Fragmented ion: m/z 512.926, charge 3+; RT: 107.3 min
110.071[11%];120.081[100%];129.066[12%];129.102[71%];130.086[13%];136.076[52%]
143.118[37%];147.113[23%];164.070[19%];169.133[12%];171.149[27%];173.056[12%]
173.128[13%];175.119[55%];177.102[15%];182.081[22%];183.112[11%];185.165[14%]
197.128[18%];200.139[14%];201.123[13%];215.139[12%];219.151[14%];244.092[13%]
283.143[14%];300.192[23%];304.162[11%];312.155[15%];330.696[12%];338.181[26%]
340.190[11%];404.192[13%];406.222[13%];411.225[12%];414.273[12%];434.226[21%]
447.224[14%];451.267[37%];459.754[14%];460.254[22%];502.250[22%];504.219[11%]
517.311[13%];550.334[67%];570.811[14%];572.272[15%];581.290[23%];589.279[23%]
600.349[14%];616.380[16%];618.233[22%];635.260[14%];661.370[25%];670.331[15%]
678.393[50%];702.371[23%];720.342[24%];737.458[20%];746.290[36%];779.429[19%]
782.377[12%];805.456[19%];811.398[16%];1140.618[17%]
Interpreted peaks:
mz,ion
136.08,Imm-Y
173.06,b1
175.12,y1
283.14,b2-H2O
338.18,y2
451.27,y3
550.33,y4
618.23,b5
661.37,y5-NH3
678.39,y5
746.29,b6
Peptide: (+57.02)-DKDSDQLQVIYR (65%); alternatively DK(+57.02)DSDQLQVIYR (10%); alternatively D(+57.02)KDSDQLQVIYR (5%); alternatively something else (20%)
The peaks do not settle the modification site.
Measured neutral mass: 1535.756 Da

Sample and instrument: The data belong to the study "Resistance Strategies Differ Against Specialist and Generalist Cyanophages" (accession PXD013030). Experimental condition: organism: Synechococcus; treatment: uninfected. The peptides result from digestion with trypsin. These are HCD spectra acquired on Q Exactive.